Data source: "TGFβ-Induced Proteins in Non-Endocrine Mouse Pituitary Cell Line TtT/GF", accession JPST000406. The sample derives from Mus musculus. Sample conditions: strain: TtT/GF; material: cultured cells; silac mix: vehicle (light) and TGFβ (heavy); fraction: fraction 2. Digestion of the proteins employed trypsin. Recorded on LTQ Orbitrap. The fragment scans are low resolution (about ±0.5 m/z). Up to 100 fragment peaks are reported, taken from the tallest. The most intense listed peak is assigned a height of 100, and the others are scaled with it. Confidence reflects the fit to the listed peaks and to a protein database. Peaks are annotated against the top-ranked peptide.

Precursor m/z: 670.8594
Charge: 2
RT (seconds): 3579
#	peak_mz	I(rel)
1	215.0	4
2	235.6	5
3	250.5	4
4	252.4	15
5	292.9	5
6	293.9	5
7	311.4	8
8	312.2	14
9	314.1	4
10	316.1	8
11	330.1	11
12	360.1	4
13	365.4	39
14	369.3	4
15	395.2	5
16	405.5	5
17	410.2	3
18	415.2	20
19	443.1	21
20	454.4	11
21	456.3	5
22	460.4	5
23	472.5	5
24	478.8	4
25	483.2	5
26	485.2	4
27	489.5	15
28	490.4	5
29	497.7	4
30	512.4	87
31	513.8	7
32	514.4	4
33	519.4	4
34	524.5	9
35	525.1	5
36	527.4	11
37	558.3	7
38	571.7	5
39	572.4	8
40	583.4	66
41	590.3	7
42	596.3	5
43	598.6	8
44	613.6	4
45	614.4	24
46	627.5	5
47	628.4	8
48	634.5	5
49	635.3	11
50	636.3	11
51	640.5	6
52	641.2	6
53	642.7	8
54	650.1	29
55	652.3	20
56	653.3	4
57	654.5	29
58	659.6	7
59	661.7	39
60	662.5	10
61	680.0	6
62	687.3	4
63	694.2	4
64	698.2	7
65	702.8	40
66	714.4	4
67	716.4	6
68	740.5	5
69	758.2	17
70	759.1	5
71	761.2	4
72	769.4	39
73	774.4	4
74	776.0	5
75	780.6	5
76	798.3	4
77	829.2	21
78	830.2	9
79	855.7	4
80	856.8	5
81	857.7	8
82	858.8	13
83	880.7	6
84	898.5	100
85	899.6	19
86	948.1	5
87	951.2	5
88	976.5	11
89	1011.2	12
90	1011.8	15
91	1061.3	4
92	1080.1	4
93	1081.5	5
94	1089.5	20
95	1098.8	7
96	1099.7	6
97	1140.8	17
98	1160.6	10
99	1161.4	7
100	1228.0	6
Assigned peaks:
y2	252.4
b3-H2O	312.2
b3	330.1
y3	365.4
a4	415.2
b4	443.1
y4	512.4
b5	572.4
y5	583.4
y11^2	614.4
y6	654.5
prec-H2O^2	661.7
b6	687.3
b7-H2O	740.5
b7	758.2
b7+i	759.1
y7	769.4
b8	829.2
b8+i	830.2
y8	898.5
y8+i	899.6
b9	976.5
b10	1089.5
y10	1140.8
b11	1160.6
Leading candidate: ISEIEDAAFLAR(+6)
Certainty: very high, 99%
Runners-up: none close
Molecular formula: C53[13C]6H95N15O20
Precursor error: -2.7 ppm
Cleavages seen: 11 of 11
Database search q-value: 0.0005
Order not fixed by the main ion series: none